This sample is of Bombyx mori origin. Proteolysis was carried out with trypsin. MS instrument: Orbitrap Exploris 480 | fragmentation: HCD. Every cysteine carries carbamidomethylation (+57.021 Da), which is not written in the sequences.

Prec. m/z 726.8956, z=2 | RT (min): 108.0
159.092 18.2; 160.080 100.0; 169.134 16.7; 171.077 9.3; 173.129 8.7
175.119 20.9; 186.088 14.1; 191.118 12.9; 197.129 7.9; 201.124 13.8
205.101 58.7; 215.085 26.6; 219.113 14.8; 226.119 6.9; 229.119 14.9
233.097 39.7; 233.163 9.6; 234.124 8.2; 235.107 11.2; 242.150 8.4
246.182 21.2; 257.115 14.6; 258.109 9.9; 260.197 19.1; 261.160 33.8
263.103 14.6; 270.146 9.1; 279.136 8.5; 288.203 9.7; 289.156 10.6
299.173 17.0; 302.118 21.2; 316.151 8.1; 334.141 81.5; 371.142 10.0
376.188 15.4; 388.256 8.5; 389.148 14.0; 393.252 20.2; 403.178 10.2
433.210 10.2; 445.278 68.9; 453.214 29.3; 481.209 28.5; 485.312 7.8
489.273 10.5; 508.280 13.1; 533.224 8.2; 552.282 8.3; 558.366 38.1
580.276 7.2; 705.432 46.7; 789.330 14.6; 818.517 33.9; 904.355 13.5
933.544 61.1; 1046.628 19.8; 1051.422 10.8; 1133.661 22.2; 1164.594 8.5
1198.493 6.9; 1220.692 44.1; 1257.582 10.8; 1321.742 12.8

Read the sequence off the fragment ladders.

The precursor, m/z 726.8956 with charge state 2+, has neutral mass 1451.777 Da.

y ladder from the C-terminus, baseline water + proton = 19.018:
y2 260.197: +241.179 = possibly K + L/I (order not shown)
y3 388.256: +128.059 = Q
y4 445.278: +57.022 = G
y5 558.366: +113.088 = L/I
y6 705.432: +147.066 = F
y7 818.517: +113.085 = L/I
y8 933.544: +115.027 = D
y9 1046.628: +113.084 = L/I
y10 1133.661: +87.033 = S
y11 1220.692: +87.031 = S
y12 1321.742: +101.050 = T
Last y -> MH+ (whole peptide): 131.04 = M

Reading, N- to C-terminus: MTSSLDLFLGQ[241.179] (unresolved stretches are given as masses). Each L may be isoleucine.

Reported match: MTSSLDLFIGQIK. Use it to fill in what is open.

Gap 241.179 -> IK (241.179)
Total: 1451.769 Da calculated, 1451.777 Da from the precursor.

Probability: 99%
Ions assigned: 173.129 = internal SL-CO, 186.088 = internal GQ, 201.124 = internal SL, 205.101 = a2, 215.085 = b2-H2O, 229.119 = internal LD, 233.097 = b2, 242.150 = internal QI, 260.197 = y2, 261.160 = internal LF, 299.173 = internal IGQ, 302.118 = b3-H2O, 316.151 = internal SLD, 376.188 = internal DLF, 388.256 = y3, 389.148 = b4-H2O, 445.278 = y4, 489.273 = internal LDLF, 558.366 = y5, 705.432 = y6, 818.517 = y7, 933.544 = y8, 1046.628 = y9, 1133.661 = y10, 1220.692 = y11, 1321.742 = y12